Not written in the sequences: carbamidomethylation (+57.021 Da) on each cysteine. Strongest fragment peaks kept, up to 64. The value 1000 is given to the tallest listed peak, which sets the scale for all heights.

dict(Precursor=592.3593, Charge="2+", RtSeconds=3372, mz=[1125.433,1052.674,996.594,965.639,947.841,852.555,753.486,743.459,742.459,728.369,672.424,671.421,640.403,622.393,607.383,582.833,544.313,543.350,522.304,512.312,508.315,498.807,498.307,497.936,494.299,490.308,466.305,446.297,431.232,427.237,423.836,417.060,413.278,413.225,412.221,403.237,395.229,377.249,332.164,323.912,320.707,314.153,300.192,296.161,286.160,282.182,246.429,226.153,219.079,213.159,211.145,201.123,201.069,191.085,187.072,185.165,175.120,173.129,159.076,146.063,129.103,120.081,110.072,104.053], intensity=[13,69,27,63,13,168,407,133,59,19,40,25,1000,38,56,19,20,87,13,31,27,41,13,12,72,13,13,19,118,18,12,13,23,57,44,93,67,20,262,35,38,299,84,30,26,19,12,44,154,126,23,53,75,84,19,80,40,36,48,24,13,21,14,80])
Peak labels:
m/z 446.297: y4
m/z 543.350: y5 +P
m/z 640.403: y6 +P
m/z 320.707: y6^2+
m/z 753.486: y7 +L
m/z 377.249: y7^2+
m/z 852.555: y8 +V
m/z 965.639: y9 +L
m/z 1052.674: y10 +S
m/z 219.079: b2 +MS
m/z 332.164: b3 +L
m/z 431.232: b4 +V
m/z 544.313: b5 +L
m/z 129.103: y1-H2O
m/z 622.393: y6-H2O
m/z 201.069: b2-H2O
m/z 314.153: b3-H2O
m/z 413.225: b4-H2O
m/z 191.085: a2
m/z 403.237: a4
m/z 173.129: int. SL-CO
m/z 185.165: int. LV-CO
m/z 201.123: int. SL
m/z 211.145: int. LP
m/z 213.159: int. LV
m/z 282.182: int. SLV-H2O
m/z 296.161: int. PPT
m/z 300.192: int. SLV
m/z 395.229: int. PPTV
m/z 413.278: int. SLVL
m/z 494.299: int. PPTVV
m/z 104.053: immonium M
Peptide: MSLVLPPTVVK
Est. probability: 99%
Close rivals: none in contention
Chemical formula: C55H98N12O14S
Calculated monoisotopic mass: 1182.7046 Da
Precursor mass error: -0.5 ppm
Bond coverage: 7 of 10
Observed mass: 1182.704 Da
Stretches of unproven order: T8-K11

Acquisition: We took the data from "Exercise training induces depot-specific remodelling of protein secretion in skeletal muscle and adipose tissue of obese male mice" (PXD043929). The sample under study is from Mus musculus. Proteins were proteolysed with trypsin.